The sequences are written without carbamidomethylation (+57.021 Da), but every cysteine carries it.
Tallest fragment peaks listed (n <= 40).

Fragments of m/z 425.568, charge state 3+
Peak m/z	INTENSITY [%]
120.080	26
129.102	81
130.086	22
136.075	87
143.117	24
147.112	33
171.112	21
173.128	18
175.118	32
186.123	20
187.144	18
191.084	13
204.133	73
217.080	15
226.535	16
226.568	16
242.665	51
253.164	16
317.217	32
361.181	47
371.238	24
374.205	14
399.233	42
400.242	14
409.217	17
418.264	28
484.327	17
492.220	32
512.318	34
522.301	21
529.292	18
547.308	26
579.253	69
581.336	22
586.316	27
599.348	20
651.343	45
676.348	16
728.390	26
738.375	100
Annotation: 147.112 -> y1 +K; 204.133 -> y2 +G; 317.217 -> y3 +L; 418.264 -> y4 +T; 547.308 -> y5 +E; 676.348 -> y6 +E; 399.233 -> b3 +LRE; 512.318 -> b4 +I; 599.348 -> b5 +S; 728.390 -> b6 +E; 129.102 -> y1-18; 130.086 -> y1-17; 186.123 -> y2-18; 529.292 -> y5-18; 253.164 -> b2-17; 581.336 -> b5-18; 371.238 -> a3
Proposed sequence: LREISEETLGK, high
Chemical formula: C54H95N15O20
Explained intensity: 42%
Cleavages seen: 8 of 10
Protein: N-acetyl-beta-hexosaminidase (Ferpe_0259, H9UA62)
Observed mass: 1273.682 Da
Residues whose order the peaks leave open: L1-E3
Likely interfering peptide: ISELYAR, charge 2, m/z 426.23; its peaks: 175.118 -> y1; 409.217 -> y3; 522.301 -> y4; 651.343 -> y5; 738.375 -> y6

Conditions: The material is from Fervidobacterium pennivorans DSM 9078. Cleavage enzyme: trypsin. Instrument = Orbitrap Exploris 480.